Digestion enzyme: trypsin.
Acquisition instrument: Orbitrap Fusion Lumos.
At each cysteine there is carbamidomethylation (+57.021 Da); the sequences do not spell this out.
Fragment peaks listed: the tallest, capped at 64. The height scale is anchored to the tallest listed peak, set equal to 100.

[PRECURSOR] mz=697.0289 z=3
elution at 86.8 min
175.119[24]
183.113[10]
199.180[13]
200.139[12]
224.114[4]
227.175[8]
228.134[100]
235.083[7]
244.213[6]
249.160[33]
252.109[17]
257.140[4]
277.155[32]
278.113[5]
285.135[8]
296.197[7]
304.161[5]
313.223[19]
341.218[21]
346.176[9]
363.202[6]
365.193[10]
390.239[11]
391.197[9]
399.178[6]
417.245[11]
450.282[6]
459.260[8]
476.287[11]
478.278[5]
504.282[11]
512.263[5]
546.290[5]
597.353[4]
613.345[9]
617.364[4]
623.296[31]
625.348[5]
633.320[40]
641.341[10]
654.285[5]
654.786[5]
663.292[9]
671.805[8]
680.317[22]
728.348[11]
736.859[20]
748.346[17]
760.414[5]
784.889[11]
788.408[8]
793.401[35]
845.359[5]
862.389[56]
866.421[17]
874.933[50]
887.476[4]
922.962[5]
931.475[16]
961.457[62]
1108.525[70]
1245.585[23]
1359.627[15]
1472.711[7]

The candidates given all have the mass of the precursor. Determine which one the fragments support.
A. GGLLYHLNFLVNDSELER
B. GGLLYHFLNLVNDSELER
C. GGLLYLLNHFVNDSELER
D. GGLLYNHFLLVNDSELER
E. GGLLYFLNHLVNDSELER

GGLLYLLNHFVNDSELER, listed as C. Tally of matched b and y ions: 15 for A, 16 for B, 22 for C, 14 for D and 14 for E.

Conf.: 0.99
Ions assigned: [(175.119, "y1"), (199.180, "internal LL-CO"), (200.139, "a3"), (224.114, "internal NH-CO"), (227.175, "internal LL"), (228.134, "b3"), (249.160, "internal LY-CO"), (252.109, "internal NH"), (257.140, "internal HF-CO"), (277.155, "internal LY"), (285.135, "internal HF"), (304.161, "y2"), (313.223, "a4"), (341.218, "b4"), (365.193, "internal LNH"), (390.239, "internal LLY"), (399.178, "internal NHF"), (417.245, "y3"), (476.287, "a5"), (478.278, "internal LLNH"), (504.282, "b5"), (512.263, "internal LNHF"), (546.290, "y4"), (617.364, "b6"), (623.296, "y10 2+"), (633.320, "y5"), (671.805, "y11-NH3 2+"), (680.317, "y11 2+"), (728.348, "y12-NH3 2+"), (736.859, "y12 2+"), (748.346, "y6"), (784.889, "y13-NH3 2+"), (793.401, "y13 2+"), (845.359, "y7-NH3"), (862.389, "y7"), (866.421, "y14-NH3 2+"), (874.933, "y14 2+"), (922.962, "y15-NH3 2+"), (931.475, "y15 2+"), (961.457, "y8"), (1108.525, "y9"), (1245.585, "y10"), (1359.627, "y11"), (1472.711, "y12")]